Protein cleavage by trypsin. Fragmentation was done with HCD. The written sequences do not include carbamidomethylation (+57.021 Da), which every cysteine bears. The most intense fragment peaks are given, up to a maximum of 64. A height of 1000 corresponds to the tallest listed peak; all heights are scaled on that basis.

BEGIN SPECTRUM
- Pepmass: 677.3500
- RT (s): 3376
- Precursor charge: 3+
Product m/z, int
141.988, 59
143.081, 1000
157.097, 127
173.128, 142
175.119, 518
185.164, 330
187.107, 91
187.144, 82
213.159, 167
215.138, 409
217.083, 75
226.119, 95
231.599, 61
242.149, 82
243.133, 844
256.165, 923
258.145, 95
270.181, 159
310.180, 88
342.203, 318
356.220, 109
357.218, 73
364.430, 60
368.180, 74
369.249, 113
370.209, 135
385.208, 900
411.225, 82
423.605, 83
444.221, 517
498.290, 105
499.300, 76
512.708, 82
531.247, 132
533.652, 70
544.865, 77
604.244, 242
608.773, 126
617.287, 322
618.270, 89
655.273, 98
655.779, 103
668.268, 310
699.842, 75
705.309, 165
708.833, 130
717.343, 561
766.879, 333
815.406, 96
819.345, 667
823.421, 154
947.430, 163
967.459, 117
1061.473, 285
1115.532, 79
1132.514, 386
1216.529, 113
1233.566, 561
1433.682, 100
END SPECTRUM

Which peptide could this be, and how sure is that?
[Carbamyl]-VLELVSITANKNTCPGDR (secure)

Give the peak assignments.
175.119: y1
444.221: y4
604.244: y5
819.345: y7
947.430: y8
1061.473: y9
531.247: y9++
1132.514: y10
1233.566: y11
617.287: y11++
1433.682: y13
717.343: y13++
766.879: y14++
823.421: y15++
143.081: b1
256.165: b2
385.208: b3
498.290: b4
1216.529: y11-NH3
608.773: y11-NH3++
708.833: y13-NH3++
357.218: a3
185.164: internal LV-CO
187.107: internal VS
187.144: internal IT-CO
213.159: internal LV
215.138: internal IT
243.133: internal LE
342.203: internal ELV
356.220: internal LEL

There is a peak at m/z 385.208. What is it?
The annotation at m/z 385.208 is b3, which stands for the first 3 residues (VLE), charge 1+.

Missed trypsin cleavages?
Missed after K11; count 1.

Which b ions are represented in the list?
b1, b2, b3 and b4.

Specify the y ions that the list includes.
y1, y4, y5, y7, y8, y9, y10, y11, y13, y14 and y15.